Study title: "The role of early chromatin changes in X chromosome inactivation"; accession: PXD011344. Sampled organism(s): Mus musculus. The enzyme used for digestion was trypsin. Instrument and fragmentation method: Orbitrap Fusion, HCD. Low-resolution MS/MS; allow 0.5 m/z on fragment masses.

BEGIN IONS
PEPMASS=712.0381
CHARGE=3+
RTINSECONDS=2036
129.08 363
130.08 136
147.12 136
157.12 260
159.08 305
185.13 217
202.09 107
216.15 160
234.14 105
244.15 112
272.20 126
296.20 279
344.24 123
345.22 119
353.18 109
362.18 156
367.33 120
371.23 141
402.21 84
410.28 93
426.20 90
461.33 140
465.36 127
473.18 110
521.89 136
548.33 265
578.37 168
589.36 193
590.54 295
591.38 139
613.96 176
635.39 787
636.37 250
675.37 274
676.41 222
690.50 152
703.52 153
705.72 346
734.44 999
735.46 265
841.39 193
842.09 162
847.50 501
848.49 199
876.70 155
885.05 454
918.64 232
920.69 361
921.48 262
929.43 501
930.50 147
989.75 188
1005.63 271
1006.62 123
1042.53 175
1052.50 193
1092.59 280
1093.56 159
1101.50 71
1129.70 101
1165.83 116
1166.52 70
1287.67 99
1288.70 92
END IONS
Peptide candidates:
#1 GVSQEKDGQISSAIVSSVQSK, 99%
Modifications: none; Elemental formula: C88H152N26O35; Calculated mass: 2133.0913 Da; Cleavages seen: 14 of 20; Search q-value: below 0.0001; From protein: Splicing factor, suppressor of white-apricot homolog (Sfswap, Q3USH5); Protein positions: 901-921; Protein's organism: Mus musculus
Ions assigned: y1 = 147.12; y2 = 234.14; y3 = 362.18; y4 = 461.33; y5 = 548.33; y6 = 635.39; y7 = 734.44; y8 = 847.50; y9 = 918.64; y10 = 1005.63; y11 = 1092.59; y19(2+) = 989.75; b2 = 157.12; b3 = 244.15; b9 = 929.43; b9(2+) = 465.36; b10 = 1042.53; b10(2+) = 521.89; b11 = 1129.70; b13 = 1287.67; a11 = 1101.50; a2 or y1-18 = 129.08; a3 or y2-18 = 216.15; y3-18 or a4 = 344.24; precursor-18(3+) = 705.72; y6 13C = 636.37; y7 13C = 735.46; y8 13C = 848.49; b9 13C = 930.50; y10 13C = 1006.62; y11 13C = 1093.56; b13 13C = 1288.70